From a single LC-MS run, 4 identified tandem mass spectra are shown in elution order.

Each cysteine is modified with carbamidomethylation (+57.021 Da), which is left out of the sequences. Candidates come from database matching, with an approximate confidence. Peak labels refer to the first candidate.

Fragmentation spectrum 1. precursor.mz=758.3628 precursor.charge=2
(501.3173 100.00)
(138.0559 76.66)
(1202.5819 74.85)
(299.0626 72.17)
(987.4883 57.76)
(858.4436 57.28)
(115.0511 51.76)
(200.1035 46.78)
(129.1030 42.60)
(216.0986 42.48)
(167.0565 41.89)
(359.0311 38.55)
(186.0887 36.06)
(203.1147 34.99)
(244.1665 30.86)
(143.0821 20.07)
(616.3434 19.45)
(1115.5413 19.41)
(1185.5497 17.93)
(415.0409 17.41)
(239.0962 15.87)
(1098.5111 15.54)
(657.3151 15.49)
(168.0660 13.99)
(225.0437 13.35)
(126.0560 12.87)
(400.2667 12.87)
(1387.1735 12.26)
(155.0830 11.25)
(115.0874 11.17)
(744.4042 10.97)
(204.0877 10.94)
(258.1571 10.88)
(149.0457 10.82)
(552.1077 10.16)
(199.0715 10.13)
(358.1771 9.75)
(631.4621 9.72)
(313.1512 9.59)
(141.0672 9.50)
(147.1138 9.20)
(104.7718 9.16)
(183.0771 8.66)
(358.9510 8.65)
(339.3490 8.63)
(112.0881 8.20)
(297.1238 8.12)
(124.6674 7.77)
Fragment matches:
- 501.3173: y4
- 1202.5819: y10
- 987.4883: y8
- 858.4436: y7
- 115.0511: b1
- 200.1035: int(AQ)
- 129.1030: y1-H2O
- 216.0986: int(QS)
- 186.0887: b2
- 244.1665: y2
- 616.3434: y5
- 1115.5413: y9
- 1185.5497: y10-NH3
- 1098.5111: y9-NH3
- 657.3151: y11-NH3++
- 400.2667: y3
- 744.4042: y6
- 258.1571: int(TR)
- 147.1138: y1
- 112.0881: immonium R-NH3
- 297.1238: b3-NH3
Best match: (+43.01)-AAQSQENQDTRPK
Match probability: 0.99
Competing matches: none
Modifications: carbamylation on the N-terminus; Error: +2.4 ppm; Matched intensity: 57%; Protein: Melanoma-associated antigen D2 (MAGED2, Q9UNF1); Protein's organism: Homo sapiens

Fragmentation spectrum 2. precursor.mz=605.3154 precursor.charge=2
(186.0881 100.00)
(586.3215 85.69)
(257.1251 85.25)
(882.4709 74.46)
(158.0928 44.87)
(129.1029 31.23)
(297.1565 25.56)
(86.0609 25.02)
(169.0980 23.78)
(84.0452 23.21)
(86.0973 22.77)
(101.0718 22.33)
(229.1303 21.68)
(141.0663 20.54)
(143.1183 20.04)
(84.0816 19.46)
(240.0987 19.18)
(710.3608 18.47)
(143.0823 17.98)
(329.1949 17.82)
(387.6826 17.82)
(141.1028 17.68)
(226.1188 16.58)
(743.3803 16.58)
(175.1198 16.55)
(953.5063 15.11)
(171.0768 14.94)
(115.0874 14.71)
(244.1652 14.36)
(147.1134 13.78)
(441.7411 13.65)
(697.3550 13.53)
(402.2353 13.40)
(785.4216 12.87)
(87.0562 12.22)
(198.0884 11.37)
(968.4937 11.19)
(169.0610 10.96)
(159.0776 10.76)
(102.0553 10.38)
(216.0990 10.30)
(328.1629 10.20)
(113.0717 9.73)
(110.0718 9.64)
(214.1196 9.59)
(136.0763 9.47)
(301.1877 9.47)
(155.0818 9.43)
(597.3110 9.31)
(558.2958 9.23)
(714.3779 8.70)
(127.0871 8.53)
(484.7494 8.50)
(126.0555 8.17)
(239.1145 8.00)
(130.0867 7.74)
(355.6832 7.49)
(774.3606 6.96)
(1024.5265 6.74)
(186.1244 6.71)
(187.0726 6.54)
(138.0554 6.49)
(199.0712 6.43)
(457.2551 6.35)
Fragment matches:
- 186.0881: b2
- 586.3215: y6
- 257.1251: b3
- 882.4709: y9
- 158.0928: a2
- 129.1029: y1-H2O
- 297.1565: int(PAQ)
- 169.0980: int(AP)
- 84.0452: immonium Q-NH3
- 101.0718: immonium Q
- 229.1303: a3
- 141.0663: int(TG-H2O)
- 84.0816: immonium K-NH3
- 240.0987: b3-NH3
- 143.0823: int(AA)
- 141.1028: int(AP-CO)
- 226.1188: int(QP)
- 953.5063: y10
- 115.0874: int(AA-CO)
- 244.1652: y2
- 147.1134: y1
- 441.7411: y9++
- 697.3550: y7-NH3
- 402.2353: y4
- 785.4216: y8
- 87.0562: a1
- 169.0610: b2-NH3
- 159.0776: int(TG)
- 328.1629: b4
- 214.1196: int(AAA)
- 301.1877: y3
- 155.0818: int(GP)
- 714.3779: y7
- 127.0871: int(GP-CO)
- 239.1145: b3-H2O
- 130.0867: y1-NH3
Best match: NAAAPAQPSTGPK
Match probability: 0.99
Competing matches: none
Modifications: none; Error: +1.1 ppm; Matched intensity: 72%; Protein: Amyloid beta A4 precursor protein-binding family B member 1-interacting protein (APBB1IP, Q7Z5R6); Protein's organism: Homo sapiens

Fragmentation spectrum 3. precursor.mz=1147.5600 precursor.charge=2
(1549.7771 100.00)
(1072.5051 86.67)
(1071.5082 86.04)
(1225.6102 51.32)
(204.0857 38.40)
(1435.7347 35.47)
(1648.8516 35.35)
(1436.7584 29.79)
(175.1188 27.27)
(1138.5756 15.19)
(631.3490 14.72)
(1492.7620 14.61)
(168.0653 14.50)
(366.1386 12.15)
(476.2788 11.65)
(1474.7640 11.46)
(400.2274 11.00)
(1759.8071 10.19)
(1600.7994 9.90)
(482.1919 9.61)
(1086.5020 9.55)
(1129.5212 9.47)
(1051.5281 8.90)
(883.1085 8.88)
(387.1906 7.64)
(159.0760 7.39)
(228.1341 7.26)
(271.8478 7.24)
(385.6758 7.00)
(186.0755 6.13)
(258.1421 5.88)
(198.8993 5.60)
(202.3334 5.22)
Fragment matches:
- 1549.7771: y17
- 1225.6102: y13
- 1435.7347: y15
- 1648.8516: y18
- 175.1188: y1
- 1138.5756: y12
- 1492.7620: y16
- 476.2788: y4
- 1474.7640: y16-H2O
- 1051.5281: y11
- 159.0760: b2
- 228.1341: int(QV)
Best match: SASGSGAQVGGPISSGSSASSVTVTR
Match probability: 0.90
Competing matches: none
Modifications: none; Error: -4.0 ppm; Matched intensity: 45%; Protein: Prelamin-A/C (LMNA, P02545); Protein's organism: Homo sapiens

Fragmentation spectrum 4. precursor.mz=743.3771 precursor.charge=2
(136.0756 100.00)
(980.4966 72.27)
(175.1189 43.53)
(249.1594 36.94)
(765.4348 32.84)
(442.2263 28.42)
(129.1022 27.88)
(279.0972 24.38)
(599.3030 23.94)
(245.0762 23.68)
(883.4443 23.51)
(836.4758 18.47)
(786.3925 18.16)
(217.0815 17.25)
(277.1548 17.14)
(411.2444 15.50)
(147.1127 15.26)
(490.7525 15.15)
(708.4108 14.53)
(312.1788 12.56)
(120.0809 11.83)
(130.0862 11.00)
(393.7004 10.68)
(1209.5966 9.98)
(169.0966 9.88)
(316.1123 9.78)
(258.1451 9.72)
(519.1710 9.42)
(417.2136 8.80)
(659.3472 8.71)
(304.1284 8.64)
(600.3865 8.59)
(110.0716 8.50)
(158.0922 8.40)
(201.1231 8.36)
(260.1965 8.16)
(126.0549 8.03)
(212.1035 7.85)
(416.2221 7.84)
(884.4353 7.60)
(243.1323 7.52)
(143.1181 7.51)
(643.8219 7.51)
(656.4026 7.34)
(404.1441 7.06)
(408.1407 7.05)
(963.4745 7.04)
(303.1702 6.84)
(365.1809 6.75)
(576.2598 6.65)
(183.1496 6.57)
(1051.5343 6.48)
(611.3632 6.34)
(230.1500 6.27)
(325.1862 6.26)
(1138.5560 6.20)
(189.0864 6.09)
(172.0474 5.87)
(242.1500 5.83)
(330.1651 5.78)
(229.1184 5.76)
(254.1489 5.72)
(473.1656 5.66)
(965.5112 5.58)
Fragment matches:
- 136.0756: immonium Y
- 980.4966: y9
- 175.1189: y1
- 249.1594: a2
- 442.2263: y8++
- 883.4443: y8
- 786.3925: y7
- 277.1548: b2
- 490.7525: y9++
- 393.7004: y7++
- 1209.5966: y12
- 169.0966: int(AP)
- 417.2136: b4-H2O
- 158.0922: y1-NH3
- 416.2221: y4
- 963.4745: y9-NH3
- 576.2598: y5
- 1051.5343: y10
Best match: YLASAPPPLCPSGR
Match probability: 0.99
Competing matches: none
Modifications: only the fixed ones; Error: -3.3 ppm; Matched intensity: 47%; Protein: 5'-3' exonuclease PLD3 (PLD3, Q8IV08); Protein's organism: Homo sapiens

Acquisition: The sample was obtained from Homo sapiens. Sample conditions: material: lymph node metastasis tissue; clinical group: metastatic melanoma; extract: tryptic peptides, SCX fractionated; method: nano-LC C18, Q Exactive top10 DDA; fraction: SCX fraction 40 mM KCl. Fragment ions were generated by HCD.